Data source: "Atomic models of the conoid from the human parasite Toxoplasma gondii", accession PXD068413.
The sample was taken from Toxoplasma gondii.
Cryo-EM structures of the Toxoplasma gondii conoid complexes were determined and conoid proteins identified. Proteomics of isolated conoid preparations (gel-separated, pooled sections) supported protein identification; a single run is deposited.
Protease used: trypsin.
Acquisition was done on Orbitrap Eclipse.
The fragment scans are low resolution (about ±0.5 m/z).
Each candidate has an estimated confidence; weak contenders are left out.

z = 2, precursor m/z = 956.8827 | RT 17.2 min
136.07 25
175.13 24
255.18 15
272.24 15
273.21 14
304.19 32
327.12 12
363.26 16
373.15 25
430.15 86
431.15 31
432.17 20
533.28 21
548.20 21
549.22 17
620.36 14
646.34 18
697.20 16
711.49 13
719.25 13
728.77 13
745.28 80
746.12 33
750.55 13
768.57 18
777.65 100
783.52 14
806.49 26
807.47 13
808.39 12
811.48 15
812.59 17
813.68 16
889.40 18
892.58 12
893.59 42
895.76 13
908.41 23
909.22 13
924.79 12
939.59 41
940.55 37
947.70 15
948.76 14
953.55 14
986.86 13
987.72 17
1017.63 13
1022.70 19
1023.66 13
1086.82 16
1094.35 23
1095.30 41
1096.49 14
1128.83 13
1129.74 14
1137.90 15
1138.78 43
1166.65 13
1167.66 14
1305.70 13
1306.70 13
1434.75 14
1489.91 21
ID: ANSAAEC(cam)QQM(ox)C(cam)LNDER (confidence 90%)
PTMs: carbamidomethylation on C7, oxidation on M10 and carbamidomethylation on C11
Monoisotopic mass: 1911.7509 Da
Explained intensity: 12%
Interpreted peaks:
136.07 25 none
175.13 24 y1
255.18 15 b3-18
272.24 15 none
273.21 14 none
304.19 32 y2
327.12 12 b4-17
363.26 16 none
373.15 25 none
430.15 86 none
431.15 31 none
432.17 20 none
533.28 21 y4
548.20 21 none
549.22 17 none
620.36 14 none
646.34 18 y5
697.20 16 none
711.49 13 none
719.25 13 none
728.77 13 none
745.28 80 none
746.12 33 none
750.55 13 none
768.57 18 none
777.65 100 none
783.52 14 none
806.49 26 y6
807.47 13 y6+i
808.39 12 none
811.48 15 none
812.59 17 none
813.68 16 none
889.40 18 none
892.58 12 none
893.59 42 none
895.76 13 none
908.41 23 none
909.22 13 none
924.79 12 none
939.59 41 none
940.55 37 none
947.70 15 none
948.76 14 none
953.55 14 y7
986.86 13 none
987.72 17 none
1017.63 13 none
1022.70 19 none
1023.66 13 none
1086.82 16 none
1094.35 23 none
1095.30 41 none
1096.49 14 none
1128.83 13 none
1129.74 14 none
1137.90 15 none
1138.78 43 none
1166.65 13 none
1167.66 14 none
1305.70 13 none
1306.70 13 none
1434.75 14 none
1489.91 21 none